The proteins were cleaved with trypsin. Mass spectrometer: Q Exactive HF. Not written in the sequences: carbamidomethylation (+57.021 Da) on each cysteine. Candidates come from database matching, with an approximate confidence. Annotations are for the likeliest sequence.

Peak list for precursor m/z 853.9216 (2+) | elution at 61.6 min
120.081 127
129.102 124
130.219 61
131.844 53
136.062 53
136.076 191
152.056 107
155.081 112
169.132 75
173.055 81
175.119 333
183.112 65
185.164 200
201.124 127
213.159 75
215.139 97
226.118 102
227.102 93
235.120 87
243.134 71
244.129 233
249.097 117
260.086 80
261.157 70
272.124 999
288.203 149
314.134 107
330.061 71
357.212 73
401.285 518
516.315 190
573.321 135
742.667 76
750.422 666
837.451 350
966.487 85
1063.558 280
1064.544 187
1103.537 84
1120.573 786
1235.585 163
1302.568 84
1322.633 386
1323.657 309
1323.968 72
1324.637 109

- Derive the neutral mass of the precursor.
  That works out to 1705.829 Da: (m/z − 1.00728) × 2.

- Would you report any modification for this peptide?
  No.

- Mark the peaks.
  175.119 y1 +R, 288.203 y2 +L, 401.285 y3 +I, 516.315 y4 +D, 750.422 y6 +PH, 837.451 y7 +S, 966.487 y8 +E, 1063.558 y9 +P, 1120.573 y10 +G, 1235.585 y11 +D, 1322.633 y12 +S, 173.055 b2 +GD, 272.124 b3 +V, 1103.537 y10-NH3, 244.129 a3, 155.081 internal GP, 183.112 internal IS-H2O, 185.164 internal VI-CO, 201.124 internal IS, 213.159 internal VI, 227.102 internal PE, 235.120 internal PH, 260.086 internal SDG, 314.134 internal PES

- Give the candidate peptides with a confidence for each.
  - GDVISDGPESPHDILR - 0.99

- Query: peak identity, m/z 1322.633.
  m/z 1322.633 is due to y12, that is, the last 12 residues (SDGPESPHDILR), charge 1+.

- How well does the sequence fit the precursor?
  Calculation gives m/z 853.9208, hence an error of +0.9 ppm.

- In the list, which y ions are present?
  y1, y2, y3, y4, y6, y7, y8, y9, y10, y11 and y12.

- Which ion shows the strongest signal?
  Assignment for m/z 272.124: b3, i.e. the first 3 residues (GDV), charge 1+.